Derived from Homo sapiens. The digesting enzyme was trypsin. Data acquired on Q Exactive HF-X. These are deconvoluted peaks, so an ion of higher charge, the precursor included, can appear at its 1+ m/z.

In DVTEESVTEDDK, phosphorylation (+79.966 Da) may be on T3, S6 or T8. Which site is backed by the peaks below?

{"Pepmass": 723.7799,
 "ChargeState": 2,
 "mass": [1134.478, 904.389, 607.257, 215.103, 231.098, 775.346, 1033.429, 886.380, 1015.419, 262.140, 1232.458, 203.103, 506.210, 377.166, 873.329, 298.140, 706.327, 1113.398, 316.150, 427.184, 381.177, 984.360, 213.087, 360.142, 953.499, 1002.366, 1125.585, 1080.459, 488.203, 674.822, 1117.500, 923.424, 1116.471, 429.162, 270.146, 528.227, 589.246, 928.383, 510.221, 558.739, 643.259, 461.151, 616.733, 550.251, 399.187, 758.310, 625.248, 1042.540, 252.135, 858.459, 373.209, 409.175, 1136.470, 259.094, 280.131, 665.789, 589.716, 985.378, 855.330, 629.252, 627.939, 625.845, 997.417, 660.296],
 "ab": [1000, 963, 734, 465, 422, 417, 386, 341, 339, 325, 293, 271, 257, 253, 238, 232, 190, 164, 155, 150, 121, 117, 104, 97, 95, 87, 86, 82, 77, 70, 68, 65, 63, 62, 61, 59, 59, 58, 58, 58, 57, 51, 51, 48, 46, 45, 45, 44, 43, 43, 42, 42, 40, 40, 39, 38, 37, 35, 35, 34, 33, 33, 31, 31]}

The peptide is DVTEES[Phospho]VTEDDK, with the modification on S6. Evidence: y_5 at 607.257 and y_6 at 706.327. Fits S6. Does not fit T8. With the modification on S6 there is a fit to b_3 at 316.150, y_7 at 873.329 and y_8 at 1002.366; with it on T3 there is not.

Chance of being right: 99%
Marked peaks:
int(TE-CO) 203.103
int(TE-H2O) 213.087
b_2 215.103
int(TE) 231.098
int(EE) 259.094
y_2 262.140
b_3-H2O 298.140
b_3 316.150
y_3-NH3 360.142
y_3 377.166
b_4-H2O 427.184
int(TEDD) 461.151
y_4-H2O 488.203
y_4 506.210
y_5-H2O 589.246
y_5 607.257
y_10++ 616.733
b_6-H3PO4 643.259
y_6 706.327
y_7-H3PO4 775.346
y_7 873.329
y_8-H3PO4 904.389
y_8-H2O 984.360
y_8 1002.366
y_9-H3PO4 1033.429
y_9-H2O 1113.398
y_10-H3PO4 1134.478
y_10 1232.458